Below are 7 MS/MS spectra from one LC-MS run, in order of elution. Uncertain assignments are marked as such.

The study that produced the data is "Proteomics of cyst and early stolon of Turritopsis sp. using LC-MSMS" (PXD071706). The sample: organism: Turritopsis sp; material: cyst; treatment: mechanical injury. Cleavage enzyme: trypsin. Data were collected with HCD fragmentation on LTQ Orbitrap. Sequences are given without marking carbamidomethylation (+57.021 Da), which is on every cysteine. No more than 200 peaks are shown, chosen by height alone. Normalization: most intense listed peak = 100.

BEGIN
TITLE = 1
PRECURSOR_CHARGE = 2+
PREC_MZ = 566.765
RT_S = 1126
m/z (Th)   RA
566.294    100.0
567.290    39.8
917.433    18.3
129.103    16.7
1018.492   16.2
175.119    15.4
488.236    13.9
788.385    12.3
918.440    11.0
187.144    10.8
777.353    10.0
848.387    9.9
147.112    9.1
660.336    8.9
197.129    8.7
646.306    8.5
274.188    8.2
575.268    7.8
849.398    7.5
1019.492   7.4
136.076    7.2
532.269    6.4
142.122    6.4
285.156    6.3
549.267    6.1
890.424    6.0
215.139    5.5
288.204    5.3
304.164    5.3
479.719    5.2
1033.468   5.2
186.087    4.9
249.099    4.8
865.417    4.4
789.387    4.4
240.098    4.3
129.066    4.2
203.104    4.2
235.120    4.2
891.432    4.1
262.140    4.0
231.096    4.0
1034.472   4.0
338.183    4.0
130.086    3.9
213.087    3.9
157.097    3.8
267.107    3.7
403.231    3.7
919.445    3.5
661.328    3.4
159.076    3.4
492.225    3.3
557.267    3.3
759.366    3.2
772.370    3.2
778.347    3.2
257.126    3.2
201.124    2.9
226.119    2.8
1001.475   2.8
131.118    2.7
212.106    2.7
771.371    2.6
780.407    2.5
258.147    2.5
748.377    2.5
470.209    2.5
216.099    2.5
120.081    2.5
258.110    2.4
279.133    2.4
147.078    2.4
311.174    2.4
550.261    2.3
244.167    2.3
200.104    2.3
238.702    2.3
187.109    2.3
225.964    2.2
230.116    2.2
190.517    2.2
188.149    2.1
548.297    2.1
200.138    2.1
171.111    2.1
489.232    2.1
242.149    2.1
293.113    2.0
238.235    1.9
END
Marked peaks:
ion	m/z
y1 +K	147.112
y2 +E[-18.0106]	258.147
y4 +TE	488.236
y5 +S	575.268
y6 +A	646.306
y7 +M	777.353
y8 +A	848.387
y10 +GQ	1033.468
b2 +VG	157.097
b3 +Q	285.156
y1-17	130.086
y5-18	557.267
y5-18^2	279.133
y9-18^2	479.719
b4-18	338.183
b5-17	470.209
a2	129.103
internal-GQA	257.126
y8 iso1	849.398
y10 iso1	1034.472
Top hit: VGQAMASTEE[-18.0106]K (very low, 35%); VGQAMASTE[-18.0106]EK (very low, 30%); VGQAMAST[-18.0106]EEK (very low, 20%)

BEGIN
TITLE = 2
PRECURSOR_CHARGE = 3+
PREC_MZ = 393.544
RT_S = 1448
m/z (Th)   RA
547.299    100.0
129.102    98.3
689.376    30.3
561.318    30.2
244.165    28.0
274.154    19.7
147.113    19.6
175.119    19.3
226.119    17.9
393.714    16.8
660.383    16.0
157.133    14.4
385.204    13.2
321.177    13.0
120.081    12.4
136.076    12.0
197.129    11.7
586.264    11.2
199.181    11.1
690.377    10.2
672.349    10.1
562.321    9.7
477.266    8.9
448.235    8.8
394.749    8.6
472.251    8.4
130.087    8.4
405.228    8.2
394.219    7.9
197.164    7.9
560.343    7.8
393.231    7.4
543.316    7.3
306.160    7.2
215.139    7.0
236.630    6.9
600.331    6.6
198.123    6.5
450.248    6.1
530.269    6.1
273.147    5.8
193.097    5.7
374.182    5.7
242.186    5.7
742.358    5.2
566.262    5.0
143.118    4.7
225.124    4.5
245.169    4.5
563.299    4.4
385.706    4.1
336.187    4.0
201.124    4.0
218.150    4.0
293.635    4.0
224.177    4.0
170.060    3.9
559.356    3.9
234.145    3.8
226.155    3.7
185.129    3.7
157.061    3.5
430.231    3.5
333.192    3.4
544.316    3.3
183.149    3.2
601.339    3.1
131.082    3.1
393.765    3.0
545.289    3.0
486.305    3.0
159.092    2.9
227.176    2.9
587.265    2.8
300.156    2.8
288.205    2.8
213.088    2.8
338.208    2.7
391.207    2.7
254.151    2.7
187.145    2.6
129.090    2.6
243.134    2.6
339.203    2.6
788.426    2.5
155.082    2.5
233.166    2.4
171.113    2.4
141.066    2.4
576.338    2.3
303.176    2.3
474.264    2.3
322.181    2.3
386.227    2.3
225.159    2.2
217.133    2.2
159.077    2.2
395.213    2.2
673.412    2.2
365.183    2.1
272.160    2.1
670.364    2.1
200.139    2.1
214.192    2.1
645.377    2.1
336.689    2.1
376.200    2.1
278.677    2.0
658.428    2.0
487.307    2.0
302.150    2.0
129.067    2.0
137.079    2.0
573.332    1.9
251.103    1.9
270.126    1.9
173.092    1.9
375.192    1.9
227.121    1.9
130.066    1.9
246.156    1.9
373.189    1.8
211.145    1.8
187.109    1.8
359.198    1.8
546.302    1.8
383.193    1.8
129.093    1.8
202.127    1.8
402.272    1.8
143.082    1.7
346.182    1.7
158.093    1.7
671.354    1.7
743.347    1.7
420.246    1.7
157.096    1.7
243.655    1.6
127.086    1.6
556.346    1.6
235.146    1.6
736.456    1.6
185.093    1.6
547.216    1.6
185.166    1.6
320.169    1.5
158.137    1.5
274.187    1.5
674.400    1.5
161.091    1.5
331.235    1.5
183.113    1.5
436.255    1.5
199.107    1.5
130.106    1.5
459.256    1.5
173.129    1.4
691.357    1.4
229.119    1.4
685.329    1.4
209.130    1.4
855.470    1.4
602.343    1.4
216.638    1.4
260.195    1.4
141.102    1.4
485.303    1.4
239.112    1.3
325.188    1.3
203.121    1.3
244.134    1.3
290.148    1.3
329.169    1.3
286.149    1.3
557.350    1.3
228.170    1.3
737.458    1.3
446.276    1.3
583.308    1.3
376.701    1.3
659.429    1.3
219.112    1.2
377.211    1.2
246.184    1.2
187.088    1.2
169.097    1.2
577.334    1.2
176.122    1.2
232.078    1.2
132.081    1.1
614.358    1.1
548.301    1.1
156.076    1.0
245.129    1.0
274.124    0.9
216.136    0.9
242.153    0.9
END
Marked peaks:
ion	m/z
y1 +K	147.113
y2 +S	234.145
y3 +S	321.177
y3^2	161.091
y4 +V	420.246
y5 +G	477.266
y6 +V	576.338
y7 +D	691.357
y7^2	346.182
y8 +P	788.426
b1 +[+26.0157]-Q	155.082
b2 +V	254.151
b3 +H	391.207
b5^2 +PD	302.150
y1-18	129.102
y1-17	130.087
y2-18	216.136
y5-18	459.256
b3-17	374.182
b5-17	586.264
b5-17^2	293.635
b6-17	685.329
b7-17	742.358
a1	127.086
a2	226.155
y1-18 iso1	130.106
y3 iso1	322.181
b5-17 iso1	587.265
Top hit: [+26.0157]-QVHPDVGVSSK (low, 40%)

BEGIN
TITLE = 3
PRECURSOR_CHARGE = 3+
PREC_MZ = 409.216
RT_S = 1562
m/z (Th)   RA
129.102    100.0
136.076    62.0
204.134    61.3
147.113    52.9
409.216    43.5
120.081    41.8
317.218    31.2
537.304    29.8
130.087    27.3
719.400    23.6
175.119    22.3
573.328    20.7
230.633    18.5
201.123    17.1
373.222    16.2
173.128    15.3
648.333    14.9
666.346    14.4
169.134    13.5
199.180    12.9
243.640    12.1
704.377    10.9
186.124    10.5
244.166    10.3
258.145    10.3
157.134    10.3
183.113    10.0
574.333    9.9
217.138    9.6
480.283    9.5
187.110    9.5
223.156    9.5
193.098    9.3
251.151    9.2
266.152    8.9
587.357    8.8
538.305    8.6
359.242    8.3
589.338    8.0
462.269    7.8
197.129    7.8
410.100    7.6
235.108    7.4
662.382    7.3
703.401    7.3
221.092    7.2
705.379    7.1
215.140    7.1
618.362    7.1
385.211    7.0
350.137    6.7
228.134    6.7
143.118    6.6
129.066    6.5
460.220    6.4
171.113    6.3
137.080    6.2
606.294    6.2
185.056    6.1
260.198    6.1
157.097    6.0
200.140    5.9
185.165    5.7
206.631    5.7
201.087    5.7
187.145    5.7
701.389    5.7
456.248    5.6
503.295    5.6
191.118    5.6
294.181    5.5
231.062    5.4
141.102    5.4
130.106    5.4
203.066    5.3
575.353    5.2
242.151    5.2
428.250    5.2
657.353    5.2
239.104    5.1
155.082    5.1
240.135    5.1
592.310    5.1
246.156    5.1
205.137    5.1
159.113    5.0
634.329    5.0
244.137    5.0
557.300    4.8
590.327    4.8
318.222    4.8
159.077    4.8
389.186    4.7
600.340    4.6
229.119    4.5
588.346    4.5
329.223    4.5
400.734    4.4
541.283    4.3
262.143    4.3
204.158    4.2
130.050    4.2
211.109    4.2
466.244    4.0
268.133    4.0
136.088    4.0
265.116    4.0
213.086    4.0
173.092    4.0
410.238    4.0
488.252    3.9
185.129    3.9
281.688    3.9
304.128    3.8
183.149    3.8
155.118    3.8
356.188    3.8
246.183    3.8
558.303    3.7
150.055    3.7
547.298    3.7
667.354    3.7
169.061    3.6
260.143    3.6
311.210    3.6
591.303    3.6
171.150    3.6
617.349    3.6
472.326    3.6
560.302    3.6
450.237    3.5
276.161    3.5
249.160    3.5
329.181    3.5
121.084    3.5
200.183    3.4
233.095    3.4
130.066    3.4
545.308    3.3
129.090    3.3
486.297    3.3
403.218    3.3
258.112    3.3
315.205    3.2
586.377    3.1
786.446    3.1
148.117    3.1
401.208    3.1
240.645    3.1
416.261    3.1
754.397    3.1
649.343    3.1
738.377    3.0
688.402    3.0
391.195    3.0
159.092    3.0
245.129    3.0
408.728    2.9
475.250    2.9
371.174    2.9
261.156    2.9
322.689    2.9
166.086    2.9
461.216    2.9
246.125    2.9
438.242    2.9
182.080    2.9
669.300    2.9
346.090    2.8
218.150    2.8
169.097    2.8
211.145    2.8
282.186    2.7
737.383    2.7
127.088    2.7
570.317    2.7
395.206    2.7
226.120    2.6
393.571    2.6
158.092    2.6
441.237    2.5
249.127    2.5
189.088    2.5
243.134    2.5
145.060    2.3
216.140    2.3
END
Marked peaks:
ion	m/z
y1 +K	147.113
y2 +G	204.134
y3 +L	317.218
y3^2	159.113
y4 +Y	480.283
y4^2	240.645
y5^2 +A	276.161
y6 +D	666.346
y7 +A	737.383
y10^2 +KEV	547.298
b2 +MK	260.143
b3 +E	389.186
b4 +V	488.252
y1-18	129.102
y1-17	130.087
y2-18	186.124
y2-17	187.110
y4-18	462.269
y6-18	648.333
b3-18	371.174
b5-18	541.283
internal-DAY	350.137
internal-KEVA	428.250
immonium Y	136.076
immonium Y iso1	137.080
y1 iso1	148.117
y2 iso1	205.137
y3 iso1	318.222
y6 iso1	667.354
Top hit: MKEVADAYLGK selected as M+1 (high, 99%)
Matched intensity: 33%

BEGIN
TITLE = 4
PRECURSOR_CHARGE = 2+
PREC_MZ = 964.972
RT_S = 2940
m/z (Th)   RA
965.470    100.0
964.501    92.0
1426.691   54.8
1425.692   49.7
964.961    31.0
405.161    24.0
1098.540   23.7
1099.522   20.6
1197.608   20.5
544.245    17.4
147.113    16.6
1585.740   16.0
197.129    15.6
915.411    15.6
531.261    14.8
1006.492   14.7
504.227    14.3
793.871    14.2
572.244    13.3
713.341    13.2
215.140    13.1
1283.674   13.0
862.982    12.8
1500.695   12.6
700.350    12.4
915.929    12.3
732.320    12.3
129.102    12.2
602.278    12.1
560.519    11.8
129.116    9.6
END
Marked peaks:
ion	m/z
y1 +K	147.113
y10	1098.540
y11 +V	1197.608
y13 +PM	1425.692
y13^2	713.341
y14 +C	1585.740
y16^2 +PF	915.411
b2 +VP	197.129
b4 +FC	504.227
b6 +PM	732.320
y1-18	129.102
p^2	964.961
internal-PFC	405.161
y13 iso1	1426.691
Top hit: VPFCPMVGSEVYSSE[+14.0157]VK (very low, 20%); VPFCPMVGSE[+14.0157]VYSSEVK (very low, 15%)

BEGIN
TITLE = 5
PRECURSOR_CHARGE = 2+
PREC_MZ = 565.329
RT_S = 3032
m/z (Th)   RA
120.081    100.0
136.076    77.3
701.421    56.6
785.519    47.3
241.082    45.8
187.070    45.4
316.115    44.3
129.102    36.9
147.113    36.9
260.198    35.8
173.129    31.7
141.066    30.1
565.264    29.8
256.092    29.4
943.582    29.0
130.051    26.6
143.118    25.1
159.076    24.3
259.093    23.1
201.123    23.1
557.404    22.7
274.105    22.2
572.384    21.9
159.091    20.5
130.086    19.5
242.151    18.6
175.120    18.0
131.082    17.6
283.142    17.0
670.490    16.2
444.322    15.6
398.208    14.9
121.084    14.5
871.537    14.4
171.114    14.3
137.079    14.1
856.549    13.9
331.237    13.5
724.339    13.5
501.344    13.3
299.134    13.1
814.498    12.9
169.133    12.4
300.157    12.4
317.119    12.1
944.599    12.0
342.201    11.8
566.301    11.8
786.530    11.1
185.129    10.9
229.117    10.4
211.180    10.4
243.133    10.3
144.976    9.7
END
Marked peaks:
ion	m/z
y1 +K	147.113
y2 +L	260.198
y3 +A	331.237
y4 +L	444.322
y5 +L	557.404
y6 +L	670.490
y7 +D	785.519
y8 +A	856.549
y9 +S	943.582
b2 +AD	187.070
b3 +S	274.105
y1-18	129.102
y1-17	130.086
b3-18	256.092
a2	159.076
internal-ADL	300.157
internal-DLL	342.201
Top hit: ADSADLLLALK (high, 99%)
Matched intensity: 33% | Termini: one end was not made by the enzyme

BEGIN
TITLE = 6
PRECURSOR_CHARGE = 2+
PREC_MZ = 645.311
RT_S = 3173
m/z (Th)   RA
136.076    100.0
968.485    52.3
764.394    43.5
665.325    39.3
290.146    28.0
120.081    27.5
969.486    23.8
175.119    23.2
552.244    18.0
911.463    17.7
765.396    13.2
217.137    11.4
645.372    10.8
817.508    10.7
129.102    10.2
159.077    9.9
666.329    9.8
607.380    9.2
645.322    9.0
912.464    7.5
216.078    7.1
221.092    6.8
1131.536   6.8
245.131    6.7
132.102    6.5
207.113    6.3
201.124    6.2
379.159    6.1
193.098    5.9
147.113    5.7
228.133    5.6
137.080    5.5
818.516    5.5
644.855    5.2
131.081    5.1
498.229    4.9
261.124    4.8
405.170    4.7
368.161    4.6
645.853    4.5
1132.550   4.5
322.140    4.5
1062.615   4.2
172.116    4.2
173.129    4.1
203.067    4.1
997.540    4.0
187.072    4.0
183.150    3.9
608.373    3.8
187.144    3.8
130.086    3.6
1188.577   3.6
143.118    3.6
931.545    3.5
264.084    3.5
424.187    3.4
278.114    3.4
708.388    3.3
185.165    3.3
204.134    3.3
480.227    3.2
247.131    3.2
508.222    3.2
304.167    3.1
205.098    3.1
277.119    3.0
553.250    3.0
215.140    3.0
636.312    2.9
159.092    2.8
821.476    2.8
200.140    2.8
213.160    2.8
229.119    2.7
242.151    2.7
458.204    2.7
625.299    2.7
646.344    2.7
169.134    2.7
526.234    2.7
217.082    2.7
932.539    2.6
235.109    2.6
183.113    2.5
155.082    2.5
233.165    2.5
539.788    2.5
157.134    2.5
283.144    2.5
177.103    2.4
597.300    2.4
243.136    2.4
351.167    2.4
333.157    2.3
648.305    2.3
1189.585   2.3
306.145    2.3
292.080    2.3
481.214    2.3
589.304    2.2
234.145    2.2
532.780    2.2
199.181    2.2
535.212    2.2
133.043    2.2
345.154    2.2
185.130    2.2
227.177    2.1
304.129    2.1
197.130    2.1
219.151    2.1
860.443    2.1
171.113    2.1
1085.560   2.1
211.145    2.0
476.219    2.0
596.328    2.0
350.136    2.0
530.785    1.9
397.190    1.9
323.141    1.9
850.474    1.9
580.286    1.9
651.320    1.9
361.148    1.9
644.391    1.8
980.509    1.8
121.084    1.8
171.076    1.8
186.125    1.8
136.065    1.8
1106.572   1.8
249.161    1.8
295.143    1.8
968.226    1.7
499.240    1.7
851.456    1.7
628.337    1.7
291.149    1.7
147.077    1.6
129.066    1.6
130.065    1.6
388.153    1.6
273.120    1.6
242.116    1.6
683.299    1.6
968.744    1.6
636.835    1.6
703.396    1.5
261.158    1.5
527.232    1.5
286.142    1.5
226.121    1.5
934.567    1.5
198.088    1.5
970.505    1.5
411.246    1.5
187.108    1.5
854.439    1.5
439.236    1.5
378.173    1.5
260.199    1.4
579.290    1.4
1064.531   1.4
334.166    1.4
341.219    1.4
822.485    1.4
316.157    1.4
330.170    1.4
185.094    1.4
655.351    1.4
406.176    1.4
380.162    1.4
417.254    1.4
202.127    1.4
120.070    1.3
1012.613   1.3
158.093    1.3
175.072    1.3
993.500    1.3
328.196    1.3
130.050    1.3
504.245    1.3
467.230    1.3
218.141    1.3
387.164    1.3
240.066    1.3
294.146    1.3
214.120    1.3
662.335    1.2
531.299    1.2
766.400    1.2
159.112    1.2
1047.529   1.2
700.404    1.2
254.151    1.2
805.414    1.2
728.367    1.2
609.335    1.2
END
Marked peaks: no assignments
Top hit: not identified

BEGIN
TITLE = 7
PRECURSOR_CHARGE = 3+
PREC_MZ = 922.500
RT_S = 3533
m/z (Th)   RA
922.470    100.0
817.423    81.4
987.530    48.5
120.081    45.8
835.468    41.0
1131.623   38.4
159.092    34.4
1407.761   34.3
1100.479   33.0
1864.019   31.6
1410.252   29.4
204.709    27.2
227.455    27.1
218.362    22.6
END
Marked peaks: no assignments
Top hit: no confident match